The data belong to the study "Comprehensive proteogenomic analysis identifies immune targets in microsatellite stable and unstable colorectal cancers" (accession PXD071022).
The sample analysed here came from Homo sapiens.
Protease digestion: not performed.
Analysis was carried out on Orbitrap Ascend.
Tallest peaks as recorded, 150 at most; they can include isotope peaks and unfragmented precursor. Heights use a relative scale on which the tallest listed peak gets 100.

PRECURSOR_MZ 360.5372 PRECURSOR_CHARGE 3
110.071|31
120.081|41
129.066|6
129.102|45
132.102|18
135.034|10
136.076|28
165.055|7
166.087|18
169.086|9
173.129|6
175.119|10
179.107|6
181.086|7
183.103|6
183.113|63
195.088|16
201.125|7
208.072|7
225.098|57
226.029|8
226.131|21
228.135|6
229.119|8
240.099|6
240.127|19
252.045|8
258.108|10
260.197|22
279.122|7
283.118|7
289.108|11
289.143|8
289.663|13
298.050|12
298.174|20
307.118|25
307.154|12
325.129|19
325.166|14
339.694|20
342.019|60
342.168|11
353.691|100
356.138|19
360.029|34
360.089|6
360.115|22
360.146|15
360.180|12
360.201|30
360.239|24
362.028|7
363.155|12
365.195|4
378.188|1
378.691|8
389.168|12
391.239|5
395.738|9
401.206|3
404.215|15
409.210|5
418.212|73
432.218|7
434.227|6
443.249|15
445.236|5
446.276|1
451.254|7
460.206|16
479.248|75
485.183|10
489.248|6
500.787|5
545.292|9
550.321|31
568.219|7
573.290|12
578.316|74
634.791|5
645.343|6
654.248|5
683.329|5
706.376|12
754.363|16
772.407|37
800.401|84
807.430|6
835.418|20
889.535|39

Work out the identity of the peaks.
{"132.102": "y1 +L", "479.248": "b4", "240.127": "b4^2", "578.316": "b5 +V", "289.663": "b5^2", "706.376": "b6 +Q", "353.691": "b6^2", "835.418": "b7 +E", "418.212": "b7^2", "325.166": "b3-17", "409.210": "b7-18^2", "451.254": "a4", "550.321": "a5", "365.195": "int(HVQ)", "110.071": "immonium H"}

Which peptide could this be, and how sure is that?
NRAHVQELL 99%